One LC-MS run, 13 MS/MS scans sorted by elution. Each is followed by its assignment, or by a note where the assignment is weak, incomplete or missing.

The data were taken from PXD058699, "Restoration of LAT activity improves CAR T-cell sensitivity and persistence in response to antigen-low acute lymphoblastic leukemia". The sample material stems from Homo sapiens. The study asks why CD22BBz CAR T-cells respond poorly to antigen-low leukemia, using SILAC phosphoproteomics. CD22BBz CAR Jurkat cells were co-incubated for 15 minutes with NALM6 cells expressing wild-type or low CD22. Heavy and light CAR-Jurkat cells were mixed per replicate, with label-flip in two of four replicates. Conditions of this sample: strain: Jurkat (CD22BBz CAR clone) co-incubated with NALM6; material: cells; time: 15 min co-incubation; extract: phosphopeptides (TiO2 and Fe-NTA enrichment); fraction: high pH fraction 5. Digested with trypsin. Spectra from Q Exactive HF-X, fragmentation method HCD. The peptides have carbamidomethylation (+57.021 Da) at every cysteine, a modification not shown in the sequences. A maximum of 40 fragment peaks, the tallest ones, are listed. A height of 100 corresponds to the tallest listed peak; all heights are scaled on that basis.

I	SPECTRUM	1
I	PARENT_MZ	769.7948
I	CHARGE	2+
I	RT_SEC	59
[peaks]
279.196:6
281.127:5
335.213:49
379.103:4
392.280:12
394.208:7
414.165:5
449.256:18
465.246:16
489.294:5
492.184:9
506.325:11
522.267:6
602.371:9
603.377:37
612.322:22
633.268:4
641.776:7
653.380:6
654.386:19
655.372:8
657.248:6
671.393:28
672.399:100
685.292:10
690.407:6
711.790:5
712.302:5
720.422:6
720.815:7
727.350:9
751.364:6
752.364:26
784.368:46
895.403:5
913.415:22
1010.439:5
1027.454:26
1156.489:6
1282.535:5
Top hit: ASGS(+79.97)ENEGDYNPGR(+6.02)
Match confidence: 90%
Competing matches: AS(+79.97)GSENEGDYNPGR(+6.02) - 10%
Same sequence; the site is what is uncertain.
Calculated monoisotopic mass: 1537.5778 Da | Precursor error: -1.8 ppm | Protein: DNA topoisomerase 2-beta (TOP2B, Q02880) | Position in protein: 1549-1562
Peaks accounted for (top candidate): {"335.213": "y3", "449.256": "y4", "612.322": "y5", "727.350": "y6", "784.368": "y7", "913.415": "y8", "1027.454": "y9", "1156.489": "y10", "895.403": "y8-H2O", "1010.439": "y9-NH3", "1282.535": "y12-H3PO4", "641.776": "y12-H3PO4^2", "685.292": "y13-H3PO4^2", "414.165": "b5-H3PO4", "657.248": "b7-H3PO4", "720.815": "prec-H3PO4^2"}

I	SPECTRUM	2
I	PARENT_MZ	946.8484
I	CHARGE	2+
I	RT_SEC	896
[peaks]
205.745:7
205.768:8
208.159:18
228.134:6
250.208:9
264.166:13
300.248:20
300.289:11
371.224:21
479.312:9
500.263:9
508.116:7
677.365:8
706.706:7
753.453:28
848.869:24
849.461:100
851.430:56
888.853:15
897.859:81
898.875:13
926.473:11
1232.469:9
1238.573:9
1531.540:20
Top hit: K(+4.03)MS(+79.97)DDEDDDEEEYGK(+4.03)
Match confidence: 90%
Calculated monoisotopic mass: 1891.6794 Da | Precursor error: +1.5 ppm | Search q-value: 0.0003 | Protein: Transcription elongation factor SPT6 (SUPT6H, Q7KZ85) | Position in protein: 123-137
Peaks accounted for: {"208.159": "y2", "371.224": "y3", "500.263": "y4", "1232.469": "y10", "264.166": "b2", "1531.540": "y13-H3PO4", "897.859": "prec-H3PO4^2"}

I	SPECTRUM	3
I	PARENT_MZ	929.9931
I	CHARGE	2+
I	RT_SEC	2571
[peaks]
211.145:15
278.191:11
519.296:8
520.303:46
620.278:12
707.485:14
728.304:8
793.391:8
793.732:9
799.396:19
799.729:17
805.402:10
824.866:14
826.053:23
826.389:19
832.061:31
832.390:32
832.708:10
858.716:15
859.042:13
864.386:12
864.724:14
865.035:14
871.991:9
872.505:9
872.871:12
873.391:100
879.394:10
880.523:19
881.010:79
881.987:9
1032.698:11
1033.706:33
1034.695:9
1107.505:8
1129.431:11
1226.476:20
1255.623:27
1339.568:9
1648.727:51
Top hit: VGMADANS(+79.97)PPK(+4.03)PLSK(+4.03)PR(+6.02)
Match confidence: 60%
Peaks accounted for: {"278.191": "y2", "707.485": "y6", "1033.706": "y9", "728.304": "b8-H3PO4", "881.010": "prec-H3PO4^2"}

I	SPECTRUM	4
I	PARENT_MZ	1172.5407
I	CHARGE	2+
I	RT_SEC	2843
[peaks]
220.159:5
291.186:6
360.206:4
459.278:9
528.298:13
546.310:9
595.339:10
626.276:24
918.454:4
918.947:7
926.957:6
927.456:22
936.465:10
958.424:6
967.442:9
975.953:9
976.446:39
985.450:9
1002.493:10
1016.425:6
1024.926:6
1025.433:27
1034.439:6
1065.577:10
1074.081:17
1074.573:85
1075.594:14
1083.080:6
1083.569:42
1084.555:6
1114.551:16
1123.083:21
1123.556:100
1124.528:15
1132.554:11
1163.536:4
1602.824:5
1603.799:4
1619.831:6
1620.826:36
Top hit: R(+6.02)QS(+79.97)VS(+79.97)PPYK(+4.03)EPSAYQSSTR(+6.02)
Match confidence: 90%
Calculated monoisotopic mass: 2343.0638 Da | Precursor error: +1.3 ppm | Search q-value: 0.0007 | Protein: Cyclin-dependent kinase 12 (CDK12, Q9NYV4) | Position in protein: 272-290
Peaks accounted for: {"1002.493": "y9", "1620.826": "y14", "291.186": "b2", "985.450": "y9-NH3", "1602.824": "y14-H2O", "1603.799": "y14-NH3", "360.206": "b3-H3PO4", "459.278": "b4-H3PO4", "626.276": "b5-H3PO4", "1123.556": "prec-H3PO4^2", "1163.536": "prec-H2O^2"}

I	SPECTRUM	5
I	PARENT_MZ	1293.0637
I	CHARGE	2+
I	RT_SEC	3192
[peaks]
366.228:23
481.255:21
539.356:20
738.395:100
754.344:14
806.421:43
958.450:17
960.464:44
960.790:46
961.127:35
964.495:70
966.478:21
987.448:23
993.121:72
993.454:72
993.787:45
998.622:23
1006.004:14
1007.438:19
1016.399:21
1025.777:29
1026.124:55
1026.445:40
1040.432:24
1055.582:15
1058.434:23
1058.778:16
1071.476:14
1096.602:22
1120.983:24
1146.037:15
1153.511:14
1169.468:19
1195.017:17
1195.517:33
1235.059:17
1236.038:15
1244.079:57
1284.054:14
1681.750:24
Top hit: AVTDTHENGDLGTASET(+79.97)PLDDGASK(+4.03)
Match confidence: 45%
Competing matches: AVTDTHENGDLGTAS(+79.97)ETPLDDGASK(+4.03) - 25%; AVTDTHENGDLGT(+79.97)ASETPLDDGASK(+4.03) - 20%
Same sequence; the site is what is uncertain.
Protein: Golgi-associated PDZ and coiled-coil motif-containing protein (GOPC, Q9HD26) | Position in protein: 425-449
Peaks accounted for (top candidate): {"366.228": "y4", "481.255": "y5", "806.421": "y8", "987.448": "y9", "754.344": "b7", "1040.432": "b10", "1153.511": "b11", "1681.750": "b17-H3PO4", "1244.079": "prec-H3PO4^2", "1284.054": "prec-H2O^2"}

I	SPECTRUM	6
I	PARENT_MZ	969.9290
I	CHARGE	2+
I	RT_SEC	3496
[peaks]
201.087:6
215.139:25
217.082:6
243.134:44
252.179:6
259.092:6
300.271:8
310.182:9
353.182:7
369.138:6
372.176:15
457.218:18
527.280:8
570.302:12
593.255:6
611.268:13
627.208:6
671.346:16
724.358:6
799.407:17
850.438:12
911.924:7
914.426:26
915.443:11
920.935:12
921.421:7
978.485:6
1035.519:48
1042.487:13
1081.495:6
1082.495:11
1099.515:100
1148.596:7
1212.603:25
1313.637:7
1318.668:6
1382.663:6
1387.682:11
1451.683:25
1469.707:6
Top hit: LEESS(+79.97)TIGQDQTLM(+15.99)ER(+6.02)
Match confidence: 75%
Competing matches: LEES(+79.97)STIGQDQTLM(+15.99)ER(+6.02) - 20%
Same sequence; the site is what is uncertain.
Protein: SRSF protein kinase 1 (SRPK1, Q96SB4) | Position in protein: 330-345
Peaks accounted for (top candidate): {"310.182": "y2", "457.218": "y3", "570.302": "y4", "671.346": "y5", "799.407": "y6", "914.426": "y7", "1042.487": "y8", "1099.515": "y9", "1212.603": "y10", "1313.637": "y11", "243.134": "b2", "372.176": "b3", "850.438": "y7-CH4SO", "1035.519": "y9-CH4SO", "1081.495": "y9-H2O", "1082.495": "y9-NH3", "1148.596": "y10-CH4SO", "1382.663": "y12-H3PO4", "1469.707": "y13-H3PO4", "215.139": "a2", "920.935": "prec-H3PO4^2", "217.082": "int ES", "259.092": "int EE"}

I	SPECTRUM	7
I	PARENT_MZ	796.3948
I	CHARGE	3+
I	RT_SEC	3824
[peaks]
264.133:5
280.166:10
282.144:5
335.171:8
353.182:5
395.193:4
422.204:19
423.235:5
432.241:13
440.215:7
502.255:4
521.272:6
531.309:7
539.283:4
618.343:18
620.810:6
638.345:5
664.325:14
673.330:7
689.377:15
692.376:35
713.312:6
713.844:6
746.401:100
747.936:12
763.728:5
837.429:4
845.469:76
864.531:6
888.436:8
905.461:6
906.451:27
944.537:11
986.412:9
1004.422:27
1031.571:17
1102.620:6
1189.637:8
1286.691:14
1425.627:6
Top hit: S(+79.97)PLDK(+4.03)DTYPPSASVVGASVGGHR(+6.02)
Match confidence: 98%
Calculated monoisotopic mass: 2386.1563 Da | Precursor error: +2.6 ppm | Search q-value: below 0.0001 | Protein: RNA-binding protein 15 (RBM15, Q96T37) | Position in protein: 259-281
Peaks accounted for: {"432.241": "y4", "531.309": "y5", "618.343": "y6", "689.377": "y7", "746.401": "y8", "845.469": "y9", "423.235": "y9^2", "944.537": "y10", "1031.571": "y11", "1189.637": "y13", "1286.691": "y14", "692.376": "y15^2", "1004.422": "b8", "280.166": "b3-H3PO4", "395.193": "b4-H3PO4", "906.451": "b8-H3PO4", "986.412": "b8-H2O", "502.255": "b9-H3PO4^2", "1425.627": "b13-H2O", "673.330": "b13-H3PO4^2", "713.312": "b13-H2O^2", "763.728": "prec-H3PO4^3", "264.133": "int PPS-H2O", "282.144": "int PPS", "353.182": "int PPSA", "440.215": "int PPSAS", "539.283": "int PPSASV"}

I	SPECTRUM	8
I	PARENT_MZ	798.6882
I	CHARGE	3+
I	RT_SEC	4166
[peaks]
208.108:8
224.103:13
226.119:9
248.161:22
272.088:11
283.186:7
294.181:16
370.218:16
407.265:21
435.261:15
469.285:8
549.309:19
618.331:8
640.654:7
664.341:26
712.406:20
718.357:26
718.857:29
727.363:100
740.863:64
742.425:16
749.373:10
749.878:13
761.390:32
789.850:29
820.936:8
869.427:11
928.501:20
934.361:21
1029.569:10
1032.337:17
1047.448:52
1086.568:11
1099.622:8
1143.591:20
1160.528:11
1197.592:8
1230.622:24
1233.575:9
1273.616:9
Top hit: DS(+79.97)SSSLTDPQVSYVK(+4.03)S(+79.97)PAAER(+6.02)
Match confidence: 25%
Competing matches: DSS(+79.97)SSLTDPQVSYVK(+4.03)S(+79.97)PAAER(+6.02) - 25%; DSSS(+79.97)SLTDPQVSYVK(+4.03)S(+79.97)PAAER(+6.02) - 20%; DSSSS(+79.97)LTDPQVSYVK(+4.03)S(+79.97)PAAER(+6.02) - 15%
Same sequence; the site is what is uncertain.
Protein: FERM, ARHGEF and pleckstrin domain-containing protein 2 (FARP2, O94887) | Position in protein: 424-444
Peaks accounted for (top candidate): {"549.309": "y5", "1197.592": "y10", "761.390": "y13^2", "869.427": "y15^2", "618.331": "y6-H3PO4", "1099.622": "y10-H3PO4", "712.406": "y13-H3PO4^2", "272.088": "b3-H3PO4"}

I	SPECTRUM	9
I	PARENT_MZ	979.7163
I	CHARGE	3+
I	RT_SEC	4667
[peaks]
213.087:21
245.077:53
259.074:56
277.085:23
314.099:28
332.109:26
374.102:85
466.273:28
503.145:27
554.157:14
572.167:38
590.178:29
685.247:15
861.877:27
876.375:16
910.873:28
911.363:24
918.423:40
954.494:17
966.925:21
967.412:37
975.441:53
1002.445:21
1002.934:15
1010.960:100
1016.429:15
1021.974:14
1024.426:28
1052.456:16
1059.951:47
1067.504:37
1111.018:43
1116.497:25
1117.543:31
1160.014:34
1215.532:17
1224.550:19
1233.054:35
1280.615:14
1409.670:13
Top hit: EM(+15.99)DESLANLS(+79.97)EDEYYS(+79.97)EEER(+6.02)NAK(+4.03)
Match confidence: 99%
Calculated monoisotopic mass: 2936.1229 Da | Precursor error: +1.4 ppm | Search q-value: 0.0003 | Protein: Lysine-specific histone demethylase 1A (KDM1A, O60341) | Position in protein: 122-144
Peaks accounted for: {"1052.456": "y8", "1215.532": "y9", "277.085": "b2", "954.494": "y8-H3PO4", "1117.543": "y9-H3PO4", "1280.615": "y10-H3PO4", "1409.670": "y11-H3PO4", "910.873": "y14-H3PO4^2", "967.412": "y15-H3PO4^2", "1024.426": "y16-H3PO4^2", "1059.951": "y17-H3PO4^2", "1116.497": "y18-H3PO4^2", "1160.014": "y19-H3PO4^2", "1224.550": "y20-H3PO4^2", "213.087": "b2-CH4SO", "259.074": "b2-H2O", "374.102": "b3-H2O", "503.145": "b4-H2O", "590.178": "b5-H2O", "245.077": "int DE", "314.099": "int DES-H2O", "332.109": "int DES"}

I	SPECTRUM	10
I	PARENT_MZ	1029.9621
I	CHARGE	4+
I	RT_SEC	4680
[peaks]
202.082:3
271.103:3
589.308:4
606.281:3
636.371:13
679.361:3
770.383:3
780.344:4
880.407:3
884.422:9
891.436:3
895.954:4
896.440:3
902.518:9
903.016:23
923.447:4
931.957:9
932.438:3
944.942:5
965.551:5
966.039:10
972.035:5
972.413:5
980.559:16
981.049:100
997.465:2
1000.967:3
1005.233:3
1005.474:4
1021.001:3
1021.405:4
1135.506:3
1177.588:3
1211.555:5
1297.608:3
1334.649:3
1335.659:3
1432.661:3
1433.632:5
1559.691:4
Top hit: AFHSLDVNPTSQQDDSSNGLDPQEAGSR(+6.02)VS(+79.97)PDLGNDEK(+4.03)
Match confidence: 50%
Competing matches: AFHSLDVNPTSQQDDSSNGLDPQEAGS(+79.97)R(+6.02)VSPDLGNDEK(+4.03) - 10%
Same sequence; the site is what is uncertain.
Peaks accounted for (top candidate): {"679.361": "y6", "891.436": "y8", "944.942": "y17^2", "770.383": "b7", "884.422": "b8", "1297.608": "b12", "972.413": "b18^2", "895.954": "y17-H3PO4^2", "1135.506": "y21-H2O^2", "1559.691": "y29-H2O^2", "1005.474": "prec-H3PO4^4"}

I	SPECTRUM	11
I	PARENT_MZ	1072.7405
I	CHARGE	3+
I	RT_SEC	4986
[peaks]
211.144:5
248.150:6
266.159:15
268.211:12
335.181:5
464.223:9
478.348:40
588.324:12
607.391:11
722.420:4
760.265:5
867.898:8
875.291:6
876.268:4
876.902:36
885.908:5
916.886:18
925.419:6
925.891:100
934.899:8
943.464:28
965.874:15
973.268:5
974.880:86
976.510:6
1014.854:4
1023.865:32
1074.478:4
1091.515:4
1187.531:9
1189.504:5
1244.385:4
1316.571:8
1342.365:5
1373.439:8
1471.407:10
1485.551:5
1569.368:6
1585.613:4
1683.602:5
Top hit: VT(+79.97)DK(+4.03)DCNES(+79.97)TDNDELEDEPEEPFYR(+6.02)
Match confidence: 30%
Competing matches: VTDK(+4.03)DCNES(+79.97)T(+79.97)DNDELEDEPEEPFYR(+6.02) - 15%; VT(+79.97)DK(+4.03)DCNEST(+79.97)DNDELEDEPEEPFYR(+6.02) - 15%
Same sequence; the site is what is uncertain.
Peaks accounted for (top candidate): {"588.324": "y4", "943.464": "y7", "1187.531": "y9", "1316.571": "y10", "1023.865": "b17-H3PO4^2"}

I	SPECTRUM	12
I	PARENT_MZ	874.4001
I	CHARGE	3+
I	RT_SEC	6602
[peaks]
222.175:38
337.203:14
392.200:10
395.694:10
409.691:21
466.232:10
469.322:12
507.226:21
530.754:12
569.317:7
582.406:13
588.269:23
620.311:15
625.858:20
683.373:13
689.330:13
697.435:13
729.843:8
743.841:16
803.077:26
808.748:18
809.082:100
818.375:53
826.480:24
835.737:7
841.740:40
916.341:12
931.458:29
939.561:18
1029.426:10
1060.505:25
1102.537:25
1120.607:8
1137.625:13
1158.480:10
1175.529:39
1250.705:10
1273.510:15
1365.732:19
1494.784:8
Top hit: R(+6.02)NDDIS(+79.97)ELEDLS(+79.97)ELEDLK(+4.03)DAK(+4.03)
Match confidence: 99%
Calculated monoisotopic mass: 2620.1741 Da | Precursor error: +1.7 ppm | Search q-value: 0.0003 | Protein: SWI/SNF-related matrix-associated actin-dependent regulator of chromatin subfamily A containing DEAD/H box 1 (SMARCAD1, Q9H4L7) | Position in protein: 141-161
Peaks accounted for: {"222.175": "y2", "337.203": "y3", "469.322": "y4", "582.406": "y5", "697.435": "y6", "826.480": "y7", "939.561": "y8", "392.200": "b3", "507.226": "b4", "620.311": "b5", "1158.480": "b9", "1273.510": "b10", "1137.625": "y10-H3PO4", "569.317": "y10-H3PO4^2", "1250.705": "y11-H3PO4", "625.858": "y11-H3PO4^2", "1365.732": "y12-H3PO4", "683.373": "y12-H3PO4^2", "1494.784": "y13-H3PO4", "689.330": "b6-H3PO4", "818.375": "b7-H3PO4", "409.691": "b7-H3PO4^2", "931.458": "b8-H3PO4", "466.232": "b8-H3PO4^2", "1060.505": "b9-H3PO4", "530.754": "b9-H3PO4^2", "1175.529": "b10-H3PO4", "588.269": "b10-H3PO4^2", "841.740": "prec-H3PO4^3"}

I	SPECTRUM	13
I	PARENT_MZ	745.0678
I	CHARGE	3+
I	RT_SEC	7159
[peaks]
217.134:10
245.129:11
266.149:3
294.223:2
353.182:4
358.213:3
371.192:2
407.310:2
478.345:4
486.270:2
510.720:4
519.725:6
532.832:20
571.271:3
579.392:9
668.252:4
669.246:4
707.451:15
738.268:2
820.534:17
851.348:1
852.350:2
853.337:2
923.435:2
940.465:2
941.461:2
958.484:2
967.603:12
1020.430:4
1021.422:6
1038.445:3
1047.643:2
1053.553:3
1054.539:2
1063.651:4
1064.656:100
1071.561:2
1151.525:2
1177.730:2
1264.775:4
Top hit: QK(+4.03)S(+79.97)EEPSVSIPFLQTALLR(+6.02)
Match confidence: 98%
Calculated monoisotopic mass: 2232.1800 Da | Precursor error: +0.7 ppm | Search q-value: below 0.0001 | Protein: Centrosomal protein of 170 kDa (CEP170, Q5SW79) | Position in protein: 444-462
Peaks accounted for: {"294.223": "y2", "407.310": "y3", "478.345": "y4", "579.392": "y5", "707.451": "y6", "820.534": "y7", "967.603": "y8", "1064.656": "y9", "532.832": "y9^2", "1177.730": "y10", "1264.775": "y11", "669.246": "b5-NH3", "852.350": "b7-H2O", "958.484": "b9-H3PO4", "1038.445": "b9-H2O", "519.725": "b9-H2O^2", "1071.561": "b10-H3PO4", "1151.525": "b10-H2O", "217.134": "int PF-CO", "245.129": "int PF", "358.213": "int IPF", "371.192": "int PSVS", "486.270": "int PFLQ"}